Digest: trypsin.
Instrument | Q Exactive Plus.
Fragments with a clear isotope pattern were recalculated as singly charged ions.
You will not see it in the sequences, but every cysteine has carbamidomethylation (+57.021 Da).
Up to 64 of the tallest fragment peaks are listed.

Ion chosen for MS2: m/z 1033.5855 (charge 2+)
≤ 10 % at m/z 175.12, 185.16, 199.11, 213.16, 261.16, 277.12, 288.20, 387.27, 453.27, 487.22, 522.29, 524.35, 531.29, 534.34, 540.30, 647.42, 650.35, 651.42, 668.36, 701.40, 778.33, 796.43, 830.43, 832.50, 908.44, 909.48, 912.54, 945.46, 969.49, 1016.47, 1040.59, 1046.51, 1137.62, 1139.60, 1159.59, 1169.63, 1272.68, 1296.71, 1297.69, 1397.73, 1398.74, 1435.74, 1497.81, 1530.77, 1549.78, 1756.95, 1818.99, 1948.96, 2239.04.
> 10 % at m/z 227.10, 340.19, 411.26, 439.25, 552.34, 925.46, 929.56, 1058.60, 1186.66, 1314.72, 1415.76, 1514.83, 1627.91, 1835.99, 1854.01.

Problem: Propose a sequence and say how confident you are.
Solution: LVPELVTQQEPGQLFVIR
Confidence in the match: very strong

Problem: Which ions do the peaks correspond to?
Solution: [(175.12, "y1"), (185.16, "a2"), (199.11, "internal-PE-CO"), (213.16, "b2"), (227.10, "internal-PE"), (288.20, "y2"), (340.19, "internal-PEL"), (387.27, "y3"), (411.26, "a4"), (439.25, "b4"), (487.22, "internal-TQQE"), (524.35, "a5"), (534.34, "y4"), (540.30, "internal-PELVT"), (552.34, "b5"), (647.42, "y5"), (668.36, "internal-PELVTQ"), (832.50, "y7"), (929.56, "y8"), (1040.59, "y9-H2O"), (1058.60, "y9"), (1137.62, "b10"), (1169.63, "y10-NH3"), (1186.66, "y10"), (1296.71, "y11-H2O"), (1297.69, "y11-NH3"), (1314.72, "y11"), (1398.74, "y12-NH3"), (1415.76, "y12"), (1497.81, "y13-NH3"), (1514.83, "y13"), (1627.91, "y14"), (1756.95, "y15"), (1835.99, "y16-H2O"), (1854.01, "y16")]

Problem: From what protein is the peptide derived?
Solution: Carbonic anhydrase (cynT, A0A377M157), residues 44 to 61; number of other genes with the same peptide: 8.

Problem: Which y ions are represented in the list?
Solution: y1, y2, y3, y4, y5, y7, y8, y9, y10, y11, y12, y13, y14, y15 and y16.

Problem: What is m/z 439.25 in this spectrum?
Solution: Identity of m/z 439.25: b4 - the first 4 residues (LVPE), charge 1+.